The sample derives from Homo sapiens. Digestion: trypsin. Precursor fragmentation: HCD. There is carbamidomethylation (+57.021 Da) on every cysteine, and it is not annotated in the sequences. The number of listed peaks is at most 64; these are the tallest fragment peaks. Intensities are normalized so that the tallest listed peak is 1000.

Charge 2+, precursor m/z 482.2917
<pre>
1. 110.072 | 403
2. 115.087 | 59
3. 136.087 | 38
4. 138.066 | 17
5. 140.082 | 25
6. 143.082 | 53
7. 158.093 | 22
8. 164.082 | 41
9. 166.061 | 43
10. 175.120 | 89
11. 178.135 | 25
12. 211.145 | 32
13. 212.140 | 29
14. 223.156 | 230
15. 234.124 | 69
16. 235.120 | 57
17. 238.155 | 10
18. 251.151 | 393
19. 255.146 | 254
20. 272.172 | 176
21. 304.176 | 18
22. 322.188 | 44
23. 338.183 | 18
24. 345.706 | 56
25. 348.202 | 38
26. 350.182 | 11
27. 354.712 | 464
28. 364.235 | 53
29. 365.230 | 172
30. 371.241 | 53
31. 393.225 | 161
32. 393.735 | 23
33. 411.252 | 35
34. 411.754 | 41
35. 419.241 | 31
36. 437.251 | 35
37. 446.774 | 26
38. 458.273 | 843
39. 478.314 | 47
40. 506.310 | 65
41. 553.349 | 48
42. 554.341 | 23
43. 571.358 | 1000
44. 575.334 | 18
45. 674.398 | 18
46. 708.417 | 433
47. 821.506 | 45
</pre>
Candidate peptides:
1) AALHLSVPR [99%]
Observed mass: 962.569 Da
Identified fragments:
110.072	imm H
115.087	a2
143.082	b2
158.093	y1-NH3
175.120	y1
223.156	internal LH-CO
238.155	b3-H2O
251.151	internal LH
255.146	y2-NH3
272.172	y2
322.188	internal ALH
338.183	internal HLS
345.706	y6-H2O++
354.712	y6++
364.235	internal LHL
365.230	a4
371.241	y3
393.225	b4
411.252	y7++
437.251	internal HLSV
446.774	y8++
458.273	y4
478.314	a5
506.310	b5
553.349	y5-H2O
571.358	y5
575.334	b6-H2O
674.398	b7-H2O
708.417	y6
821.506	y7